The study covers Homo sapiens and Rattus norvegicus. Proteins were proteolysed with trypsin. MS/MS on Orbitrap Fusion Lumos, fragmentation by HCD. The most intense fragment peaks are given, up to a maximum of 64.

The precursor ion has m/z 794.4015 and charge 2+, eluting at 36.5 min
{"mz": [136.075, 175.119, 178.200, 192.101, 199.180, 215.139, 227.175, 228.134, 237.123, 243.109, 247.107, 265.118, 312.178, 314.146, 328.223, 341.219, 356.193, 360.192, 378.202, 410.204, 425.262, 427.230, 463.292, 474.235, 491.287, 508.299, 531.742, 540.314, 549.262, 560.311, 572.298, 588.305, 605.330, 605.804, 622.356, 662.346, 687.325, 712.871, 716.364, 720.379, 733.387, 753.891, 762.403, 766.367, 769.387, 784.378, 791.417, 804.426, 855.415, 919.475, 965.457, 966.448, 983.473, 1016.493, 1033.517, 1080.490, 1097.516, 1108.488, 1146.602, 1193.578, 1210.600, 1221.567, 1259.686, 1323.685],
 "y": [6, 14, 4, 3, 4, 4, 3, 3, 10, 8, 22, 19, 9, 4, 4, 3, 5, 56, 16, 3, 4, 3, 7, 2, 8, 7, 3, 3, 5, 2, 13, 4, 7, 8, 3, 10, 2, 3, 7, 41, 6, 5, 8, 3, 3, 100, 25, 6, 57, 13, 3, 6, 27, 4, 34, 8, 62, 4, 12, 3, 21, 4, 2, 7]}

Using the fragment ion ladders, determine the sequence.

Neutral mass 1586.788 Da (precursor m/z 794.4015, 2+).

Reading the y ions from the C-terminus, with water plus a proton (19.018) as the start:
y1 175.119: +156.101 = R
y2 312.178: +137.059 = H
y3 425.262: +113.084 = L/I
y4 572.298: +147.036 = M(+15.99)
y5 687.325: +115.027 = D
y6 784.378: +97.053 = P
y7 855.415: +71.037 = A
y8 983.473: +128.058 = Q
y9 1097.516: +114.043 = N
y10 1210.600: +113.084 = L/I
y11 1323.685: +113.085 = L/I
From: last y ion; to: whole peptide (MH+); difference: 264.11 = possibly T + Y (order not shown)

The b ions, taken from the N-terminus, build up from a proton (1.007):
b2 265.118: +264.111 = possibly T + Y (order not shown)
b3 378.202: +113.084 = L/I
b4 491.287: +113.085 = L/I
b5 605.330: +114.043 = N
b6 733.387: +128.057 = Q
b7 804.426: +71.039 = A

From these steps alone: [gap 264.111]LLNQAPDM(ox)LHR. L stands for leucine or isoleucine, which have the same mass.

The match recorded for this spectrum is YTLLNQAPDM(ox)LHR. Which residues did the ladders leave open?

264.111: YT, 264.111 by calculation
Peptide mass: 1586.788 Da (calculated).

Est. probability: 99%
Peak labels: y1 at 175.119; y2 at 312.178; y3 at 425.262; y4 at 572.298; y5 at 687.325; y6 at 784.378; y7 at 855.415; y8 at 983.473; y9 at 1097.516; y9++ at 549.262; y10 at 1210.600; y10++ at 605.804; y11 at 1323.685; y11++ at 662.346; y12++ at 712.871; b2 at 265.118; b3 at 378.202; b4 at 491.287; b5 at 605.330; b6 at 733.387; b7 at 804.426; y4-CH4SO at 508.299; y6-CH4SO at 720.379; y6-H2O at 766.367; y7-CH4SO at 791.417; y8-CH4SO at 919.475; y8-H2O at 965.457; y8-NH3 at 966.448; y9-CH4SO at 1033.517; y9-NH3 at 1080.490; y10-CH4SO at 1146.602; y10-NH3 at 1193.578; y11-CH4SO at 1259.686; b2-H2O at 247.107; b3-H2O at 360.192; b5-NH3 at 588.305; b6-NH3 at 716.364; a2 at 237.123; a4 at 463.292; precursor-CH4SO++ at 762.403; LL-CO internal at 199.180; TL internal at 215.139; LL internal at 227.175; LN internal at 228.134; NQ internal at 243.109; NQA internal at 314.146; TLL internal at 328.223; LLN internal at 341.219; LNQ internal at 356.193; LNQA internal at 427.230; imm. Y at 136.075